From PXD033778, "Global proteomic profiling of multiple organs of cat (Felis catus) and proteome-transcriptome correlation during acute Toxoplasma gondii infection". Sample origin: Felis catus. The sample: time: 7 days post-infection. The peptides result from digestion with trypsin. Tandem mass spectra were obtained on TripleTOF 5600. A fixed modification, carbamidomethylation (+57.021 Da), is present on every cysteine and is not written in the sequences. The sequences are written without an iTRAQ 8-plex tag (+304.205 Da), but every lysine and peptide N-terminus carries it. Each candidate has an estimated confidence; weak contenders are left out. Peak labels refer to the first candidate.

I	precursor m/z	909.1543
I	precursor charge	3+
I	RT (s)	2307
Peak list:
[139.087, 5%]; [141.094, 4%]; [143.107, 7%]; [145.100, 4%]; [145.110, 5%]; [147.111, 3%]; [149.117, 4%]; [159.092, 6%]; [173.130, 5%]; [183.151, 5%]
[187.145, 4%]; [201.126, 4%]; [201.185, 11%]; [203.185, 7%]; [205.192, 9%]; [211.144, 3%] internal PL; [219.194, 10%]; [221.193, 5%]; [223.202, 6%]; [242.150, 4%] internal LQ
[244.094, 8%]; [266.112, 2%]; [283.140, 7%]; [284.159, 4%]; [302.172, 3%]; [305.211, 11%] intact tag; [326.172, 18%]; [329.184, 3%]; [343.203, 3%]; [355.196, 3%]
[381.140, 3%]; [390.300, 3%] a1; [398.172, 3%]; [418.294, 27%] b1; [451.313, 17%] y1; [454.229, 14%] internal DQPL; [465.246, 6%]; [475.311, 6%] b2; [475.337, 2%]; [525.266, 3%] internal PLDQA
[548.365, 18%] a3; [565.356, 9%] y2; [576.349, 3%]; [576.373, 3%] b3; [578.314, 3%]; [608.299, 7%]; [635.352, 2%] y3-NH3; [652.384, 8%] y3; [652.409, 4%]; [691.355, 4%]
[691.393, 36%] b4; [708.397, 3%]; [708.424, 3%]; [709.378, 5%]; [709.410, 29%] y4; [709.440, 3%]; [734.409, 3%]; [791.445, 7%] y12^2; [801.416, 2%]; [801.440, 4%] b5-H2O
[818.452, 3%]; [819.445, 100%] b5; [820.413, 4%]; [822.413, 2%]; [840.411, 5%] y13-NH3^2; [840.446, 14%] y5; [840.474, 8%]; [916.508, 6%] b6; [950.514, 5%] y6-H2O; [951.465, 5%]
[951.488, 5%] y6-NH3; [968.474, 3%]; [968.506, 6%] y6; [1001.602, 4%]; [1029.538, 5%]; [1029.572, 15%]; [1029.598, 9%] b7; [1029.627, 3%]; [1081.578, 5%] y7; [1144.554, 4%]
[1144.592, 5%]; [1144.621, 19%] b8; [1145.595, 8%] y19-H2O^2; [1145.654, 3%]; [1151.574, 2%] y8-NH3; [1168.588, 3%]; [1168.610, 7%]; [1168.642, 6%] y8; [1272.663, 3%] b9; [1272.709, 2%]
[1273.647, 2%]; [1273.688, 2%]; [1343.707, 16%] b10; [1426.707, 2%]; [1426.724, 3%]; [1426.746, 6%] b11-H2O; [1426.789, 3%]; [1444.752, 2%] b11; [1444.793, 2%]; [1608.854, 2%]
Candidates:
1) LGTDQPLDQATISLQMGSNK, 99%
Error: -6.1 ppm | Intensity explained: 58% | Bonds covered: 19 of 19 | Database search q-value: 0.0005